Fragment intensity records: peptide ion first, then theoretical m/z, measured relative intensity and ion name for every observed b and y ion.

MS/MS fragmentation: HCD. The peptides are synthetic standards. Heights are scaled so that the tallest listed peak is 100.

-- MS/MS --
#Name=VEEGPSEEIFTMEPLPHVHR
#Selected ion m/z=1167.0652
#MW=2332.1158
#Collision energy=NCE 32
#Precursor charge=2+
|peak_mz|INTENSITY|label|
|---|---|---|
|175.119|24|y(1)|
|229.118|11|b(2)|
|312.178|30|y(2)|
|358.161|3|b(3)|
|411.246|14|y(3)|
|415.182|5|b(4)|
|548.305|9|y(4)|
|599.267|4|b(6)|
|608.816|1|y(10)^2+|
|645.358|79|y(5)|
|728.310|6|b(7)|
|738.893|1|y(12)^2+|
|758.442|5|y(6)|
|803.414|1|y(13)^2+|
|855.495|100|y(7)|
|857.352|14|b(8)|
|959.978|13|y(16)^2+|
|970.436|8|b(9)|
|984.537|35|y(8)|
|988.488|18|y(17)^2+|
|1053.010|11|y(18)^2+|
|1115.578|30|y(9)|
|1117.505|8|b(10)|
|1117.531|8|y(19)^2+|
|1216.625|50|y(10)|
|1349.593|1|b(12)|
|1363.694|69|y(11)|
|1476.778|22|y(12)|
|1605.821|16|y(13)|
|1734.863|5|y(14)|
|1821.895|2|y(15)|
|1918.948|2|y(16)|
|1922.884|1|b(17)|
|1975.969|1|y(17)|

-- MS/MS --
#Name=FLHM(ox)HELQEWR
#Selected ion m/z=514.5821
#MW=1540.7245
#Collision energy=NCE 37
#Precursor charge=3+
|peak_mz|INTENSITY|label|
|---|---|---|
|175.119|47|y(1)|
|261.160|10|b(2)|
|341.660|10|b(5)^2+|
|361.198|100|y(2)|
|398.219|18|b(3)|
|406.181|12|b(6)^2+|
|490.241|45|y(3)|
|499.246|27|y(7)^2+|
|545.254|5|b(4)|
|572.764|9|y(8)^2+|
|618.299|84|y(4)|
|641.293|10|y(9)^2+|
|682.313|9|b(5)|
|697.835|1|y(10)^2+|
|731.383|65|y(5)|
|811.356|5|b(6)|
|860.426|53|y(6)|
|924.440|1|b(7)|
|997.485|61|y(7)|
|1144.520|4|y(8)|

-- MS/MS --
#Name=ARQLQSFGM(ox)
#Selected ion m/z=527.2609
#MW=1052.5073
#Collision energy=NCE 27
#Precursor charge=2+
|peak_mz|INTENSITY|label|
|---|---|---|
|166.053|52|y(1)|
|223.075|100|y(2)|
|228.146|4|b(2)|
|299.177|1|b(5)^2+|
|342.693|2|b(6)^2+|
|356.204|4|b(3)|
|370.143|21|y(3)|
|416.227|1|b(7)^2+|
|444.738|3|b(8)^2+|
|457.175|23|y(4)|
|469.288|21|b(4)|
|585.234|6|y(5)|
|597.347|64|b(5)|
|684.379|33|b(6)|
|698.318|1|y(6)|
|826.376|1|y(7)|
|831.447|74|b(7)|
|888.469|44|b(8)|

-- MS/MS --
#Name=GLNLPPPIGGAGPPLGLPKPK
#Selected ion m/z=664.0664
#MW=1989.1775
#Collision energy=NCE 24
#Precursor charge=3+
|peak_mz|INTENSITY|label|
|---|---|---|
|147.113|1|y(1)|
|171.113|4|b(2)|
|244.166|1|y(2)|
|285.156|25|b(3)|
|398.240|8|b(4)|
|469.313|2|y(4)|
|473.808|4|y(9)^2+|
|495.293|3|b(5)|
|502.319|1|y(10)^2+|
|592.345|1|b(6)|
|639.419|2|y(6)|
|699.927|3|y(15)^2+|
|748.453|16|y(16)^2+|
|796.980|100|y(17)^2+|
|849.556|2|y(8)|
|853.522|4|y(18)^2+|
|910.543|3|y(19)^2+|
|946.608|1|y(9)|
|1044.584|1|b(12)|

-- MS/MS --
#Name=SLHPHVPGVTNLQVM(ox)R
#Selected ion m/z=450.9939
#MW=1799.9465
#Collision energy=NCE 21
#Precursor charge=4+
|peak_mz|INTENSITY|label|
|---|---|---|
|161.581|1|y(2)^2+|
|175.119|4|y(1)|
|201.123|2|b(2)|
|211.115|5|y(3)^2+|
|275.144|3|y(4)^2+|
|286.651|2|b(5)^2+|
|322.154|17|y(2)|
|331.686|9|y(5)^2+|
|336.185|7|b(6)^2+|
|338.182|7|b(3)|
|342.522|1|b(10)^3+|
|380.537|1|b(11)^3+|
|413.222|5|b(8)^2+|
|418.231|7|b(12)^3+|
|421.223|80|y(3)|
|460.918|1|b(13)^3+|
|462.756|27|b(9)^2+|
|513.280|20|b(10)^2+|
|549.281|51|y(4)|
|565.803|10|y(10)^2+|
|570.301|100|b(11)^2+|
|572.294|10|b(5)|
|626.844|33|b(12)^2+|
|662.365|5|y(5)|
|671.362|19|b(6)|
|690.873|6|b(13)^2+|
|776.408|1|y(6)|
|825.437|2|b(8)|
|877.456|1|y(7)|
|924.505|3|b(9)|
|1025.553|1|b(10)|
|1139.596|1|b(11)|

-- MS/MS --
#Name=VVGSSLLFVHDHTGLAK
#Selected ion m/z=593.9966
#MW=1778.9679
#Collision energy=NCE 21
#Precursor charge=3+
|peak_mz|INTENSITY|label|
|---|---|---|
|147.113|2|y(1)|
|199.144|24|b(2)|
|256.166|2|b(3)|
|343.198|1|b(4)|
|619.338|2|y(11)^2+|
|675.880|3|y(12)^2+|
|719.396|3|y(13)^2+|
|725.378|1|b(14)^2+|
|762.912|4|y(14)^2+|
|791.423|100|y(15)^2+|
|840.957|11|y(16)^2+|
|878.448|1|y(8)|

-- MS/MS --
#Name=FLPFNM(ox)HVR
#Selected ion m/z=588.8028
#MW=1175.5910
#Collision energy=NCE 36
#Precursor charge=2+
|peak_mz|INTENSITY|label|
|---|---|---|
|175.119|50|y(1)|
|261.160|15|b(2)|
|274.187|15|y(2)|
|336.666|2|y(5)^2+|
|410.200|21|y(6)^2+|
|411.246|21|y(3)|
|458.727|100|y(7)^2+|
|515.269|55|y(8)^2+|
|558.282|11|y(4)|
|672.325|60|y(5)|
|766.359|9|b(6)|
|819.393|49|y(6)|
|916.446|70|y(7)|